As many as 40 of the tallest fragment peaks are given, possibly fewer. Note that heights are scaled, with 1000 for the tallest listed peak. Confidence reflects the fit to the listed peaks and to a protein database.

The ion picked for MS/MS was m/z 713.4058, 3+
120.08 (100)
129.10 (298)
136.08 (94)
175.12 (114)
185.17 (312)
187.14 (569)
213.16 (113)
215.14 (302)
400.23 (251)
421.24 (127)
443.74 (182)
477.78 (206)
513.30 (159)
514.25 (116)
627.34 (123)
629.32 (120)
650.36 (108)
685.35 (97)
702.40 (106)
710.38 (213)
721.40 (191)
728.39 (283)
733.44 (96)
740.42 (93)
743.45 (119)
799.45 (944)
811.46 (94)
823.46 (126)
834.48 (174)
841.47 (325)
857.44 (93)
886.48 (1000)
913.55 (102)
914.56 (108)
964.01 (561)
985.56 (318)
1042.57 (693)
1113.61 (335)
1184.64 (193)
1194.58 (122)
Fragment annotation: y1 = 175.12, y6 = 702.40, y7 = 799.45, y7²⁺ = 400.23, y8 = 886.48, y8²⁺ = 443.74, y10 = 1042.57, y11 = 1113.61, y12 = 1184.64, b2 = 215.14, b6 = 629.32, b7 = 728.39, b8 = 841.47, b7-H2O = 710.38, b8-H2O = 823.46, a2 = 187.14, int(LV-CO) = 185.17, int(LV) = 213.16
Top candidate: TLDADLVILAAGVSPNTQLAR (confident, 99%)
Modifications: none; Chemical formula: C93H160N26O31; Matched intensity: 64%; Protein: Pyridine nucleotide-disulfide oxidoreductase (DVU_3212, Q726E1); Taxon: Nitratidesulfovibrio vulgaris; Order not fixed by the main ion series: T1-L2, D3-L6, G12-V13, N16-A20

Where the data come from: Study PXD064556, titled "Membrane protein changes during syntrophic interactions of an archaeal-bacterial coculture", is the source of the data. Organisms in this study: Nitratidesulfovibrio vulgaris str. Hildenborough and Methanococcus maripaludis S2. The sample: material: whole cells; medium: CCMA medium, anaerobic, 37 °C; time: stationary phase. Protein cleavage by trypsin. Spectra from Orbitrap Exploris 480, fragmentation method HCD.